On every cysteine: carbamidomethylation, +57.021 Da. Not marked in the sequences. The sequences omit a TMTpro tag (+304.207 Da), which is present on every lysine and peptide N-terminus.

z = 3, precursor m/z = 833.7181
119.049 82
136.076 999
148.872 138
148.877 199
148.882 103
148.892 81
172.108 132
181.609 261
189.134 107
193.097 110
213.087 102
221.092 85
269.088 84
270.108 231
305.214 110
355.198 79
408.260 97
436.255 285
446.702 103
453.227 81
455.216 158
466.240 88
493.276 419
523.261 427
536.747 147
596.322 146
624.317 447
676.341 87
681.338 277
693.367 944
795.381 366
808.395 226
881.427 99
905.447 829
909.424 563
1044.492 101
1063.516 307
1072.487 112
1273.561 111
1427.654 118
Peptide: MGMGNNYSGGYGTPDGLGGYGR[Methyl]
Estimated confidence: fairly confident, 90%
Modifications: methylation on R22 | Theoretical neutral mass: 2498.1279 Da | Neutral mass: 2498.132 Da | Order taken from the database: S8-G10, G12-T13, G16-L17, G19-G21
Explained peaks:
136.076 immonium Y
172.108 y1-NH3
189.134 y1
193.097 int. GY-CO
213.087 int. PD
221.092 int. GY
270.108 int. PDG
305.214 cleaved tag
408.260 a1
436.255 b1
453.227 y9++
466.240 y4
493.276 b2
523.261 y5
596.322 a3
624.317 b3
676.341 y7-NH3
681.338 b4
693.367 y7
795.381 b5
808.395 y8
881.427 a6
905.447 y9
909.424 b6
1044.492 a7
1063.516 y11
1072.487 b7
1273.561 b10
1427.654 y15

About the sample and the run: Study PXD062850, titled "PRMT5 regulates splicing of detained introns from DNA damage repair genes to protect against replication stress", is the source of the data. The sample originates from Homo sapiens. Experimental condition: material: Merkel cell carcinoma cells. The protease used was trypsin. Instrument and fragmentation method: Orbitrap Eclipse, HCD.